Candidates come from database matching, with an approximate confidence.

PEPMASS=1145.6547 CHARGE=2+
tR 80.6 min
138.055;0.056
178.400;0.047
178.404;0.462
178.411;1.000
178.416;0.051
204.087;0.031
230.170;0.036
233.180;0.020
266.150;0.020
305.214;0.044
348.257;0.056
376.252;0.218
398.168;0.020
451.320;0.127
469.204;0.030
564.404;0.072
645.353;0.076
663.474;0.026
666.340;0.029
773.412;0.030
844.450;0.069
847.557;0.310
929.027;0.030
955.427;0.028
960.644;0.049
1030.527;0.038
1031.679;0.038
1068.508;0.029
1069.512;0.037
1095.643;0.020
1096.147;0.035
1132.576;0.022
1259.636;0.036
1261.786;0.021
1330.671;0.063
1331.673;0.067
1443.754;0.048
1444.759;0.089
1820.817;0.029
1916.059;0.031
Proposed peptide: [+304.2071]-APGDQAWTQALPSVIK[+304.2071]
Posterior probability: 99%
Alternative assignments: none close
Formula: C92[13C]14H170N22[15N]4O29
Calculated mass: 2289.2978 Da
Precursor error: -1.3 ppm
Intensity explained: 40%
Bonds covered: 11 of 15
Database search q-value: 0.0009
Source protein: D-glutamate cyclase, mitochondrial (DGLUCY, Q7Z3D6)
Organism: Homo sapiens
Order not fixed by the main ion series: P2-D4, T8-Q9, P12-S13
Explained peaks: intact tag at 305.214, a1 at 348.257, b1 at 376.252, internal PGDQ at 398.168, y1 at 451.320, internal PGDQA at 469.204, y2 at 564.404, b4 at 645.353, y3 at 663.474, b5 at 773.412, b6 at 844.450, y5 at 847.557, y6 at 960.644, b7 at 1030.527, y7 at 1031.679, b9 at 1259.636, b10 at 1330.671, b10 isotope at 1331.673, b11 at 1443.754

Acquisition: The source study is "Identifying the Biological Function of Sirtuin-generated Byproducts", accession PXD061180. The analysed material came from Homo sapiens. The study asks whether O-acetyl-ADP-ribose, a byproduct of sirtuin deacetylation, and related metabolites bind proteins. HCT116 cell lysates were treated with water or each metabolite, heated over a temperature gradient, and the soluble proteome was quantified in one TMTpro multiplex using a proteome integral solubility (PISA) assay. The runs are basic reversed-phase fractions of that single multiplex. Conditions of this sample: strain: HCT116; material: cell lysate; extract: soluble fraction after 48-58 °C heat gradient; multiplexed treatments: water control, O-acetyl-ADP-ribose, ADP-ribose, nicotinamide, NAD, AMP (1 mM each). The digesting enzyme was trypsin. Peptides were fragmented with HCD and the spectra were recorded on Orbitrap Fusion Lumos.